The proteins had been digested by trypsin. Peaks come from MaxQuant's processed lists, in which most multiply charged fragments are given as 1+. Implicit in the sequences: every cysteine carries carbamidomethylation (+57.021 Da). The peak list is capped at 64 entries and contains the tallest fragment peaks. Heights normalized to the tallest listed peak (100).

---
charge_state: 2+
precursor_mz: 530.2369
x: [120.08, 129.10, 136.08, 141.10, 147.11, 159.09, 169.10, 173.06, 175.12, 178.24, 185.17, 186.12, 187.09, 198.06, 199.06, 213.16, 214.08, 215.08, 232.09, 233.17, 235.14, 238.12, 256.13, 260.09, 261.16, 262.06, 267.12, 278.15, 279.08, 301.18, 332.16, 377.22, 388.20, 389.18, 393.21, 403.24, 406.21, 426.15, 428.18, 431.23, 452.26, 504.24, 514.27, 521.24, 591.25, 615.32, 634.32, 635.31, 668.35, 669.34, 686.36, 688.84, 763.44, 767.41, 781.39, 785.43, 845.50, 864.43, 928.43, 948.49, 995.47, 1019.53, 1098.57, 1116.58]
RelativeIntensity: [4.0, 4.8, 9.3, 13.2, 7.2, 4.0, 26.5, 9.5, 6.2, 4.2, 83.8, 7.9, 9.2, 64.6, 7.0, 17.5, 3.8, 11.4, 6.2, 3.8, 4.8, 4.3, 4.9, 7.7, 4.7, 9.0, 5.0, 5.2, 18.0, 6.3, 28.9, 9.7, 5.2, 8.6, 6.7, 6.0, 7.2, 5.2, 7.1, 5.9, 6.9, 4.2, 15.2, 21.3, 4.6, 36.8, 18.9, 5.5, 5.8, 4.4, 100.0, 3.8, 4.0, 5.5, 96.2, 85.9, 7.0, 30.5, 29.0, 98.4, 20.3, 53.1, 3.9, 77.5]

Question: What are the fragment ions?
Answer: 120.08 -> immonium F | 129.10 -> y1-H2O+ | 147.11 -> y1+ | 215.08 -> b2-CH4SO+ | 278.15 -> y2+ | 279.08 -> b2+ | 388.20 -> y3-H2O+ | 389.18 -> y3-NH3+ | 406.21 -> y3+ | 426.15 -> b3+ | 521.24 -> y4+ | 634.32 -> y5+ | 781.39 -> y6+ | 864.43 -> y7-CH4SO+ | 928.43 -> y7+

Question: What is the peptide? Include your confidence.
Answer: MM(ox)FLDQMK (prob. 98%)

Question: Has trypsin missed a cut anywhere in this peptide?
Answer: None were missed.

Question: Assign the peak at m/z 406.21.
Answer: m/z 406.21: y3+, the last 3 residues (QMK), charge 1+.

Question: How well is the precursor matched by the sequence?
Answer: Calculation gives m/z 530.2372, hence an error of -0.6 ppm.

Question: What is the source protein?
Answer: Protein krasavietz (LOC118277949, A0A9R0EQT0, Spodoptera frugiperda), residues 392 to 399; it is shared, with other genes numbering 2.